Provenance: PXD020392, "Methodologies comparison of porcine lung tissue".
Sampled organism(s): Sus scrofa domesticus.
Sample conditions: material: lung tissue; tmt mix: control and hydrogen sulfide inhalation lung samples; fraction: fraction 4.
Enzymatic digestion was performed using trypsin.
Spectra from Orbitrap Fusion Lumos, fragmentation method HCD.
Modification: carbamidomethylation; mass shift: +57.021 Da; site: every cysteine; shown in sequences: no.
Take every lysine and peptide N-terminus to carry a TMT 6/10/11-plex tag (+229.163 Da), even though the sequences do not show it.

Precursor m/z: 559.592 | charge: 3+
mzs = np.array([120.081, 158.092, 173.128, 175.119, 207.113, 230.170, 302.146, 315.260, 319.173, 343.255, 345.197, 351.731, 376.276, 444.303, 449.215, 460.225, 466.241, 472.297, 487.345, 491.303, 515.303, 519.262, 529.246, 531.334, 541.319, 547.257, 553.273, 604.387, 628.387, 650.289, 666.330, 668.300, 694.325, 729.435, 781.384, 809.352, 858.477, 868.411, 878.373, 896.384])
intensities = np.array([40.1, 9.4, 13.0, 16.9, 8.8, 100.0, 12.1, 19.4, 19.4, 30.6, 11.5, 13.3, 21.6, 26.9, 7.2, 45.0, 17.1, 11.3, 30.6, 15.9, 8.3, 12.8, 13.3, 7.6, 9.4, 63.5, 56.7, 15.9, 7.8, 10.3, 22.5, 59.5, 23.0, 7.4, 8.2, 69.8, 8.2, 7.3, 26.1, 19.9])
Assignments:
y1 175.119
y3 319.173
y4 466.241
y5 553.273
y6 668.300
y7 781.384
y8 868.411
b1 345.197
b2 460.225
b3 547.257
b4 694.325
b5 809.352
b6 896.384
y1-NH3 158.092
y3-NH3 302.146
y4-NH3 449.215
y6-H2O 650.289
b3-H2O 529.246
b6-H2O 878.373
a3 519.262
a4 666.330
immonium F 120.081
cleaved tag 230.170
Best candidate: DDSFDSLDSFGSR
Conf.: confident, 99%
Runners-up: none found
Modified residues: only the fixed ones; Chemical formula: C68[13C]4H106N17[15N]O28; Theoretical neutral mass: 1675.7528 Da; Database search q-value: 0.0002; Neutral mass: 1675.754 Da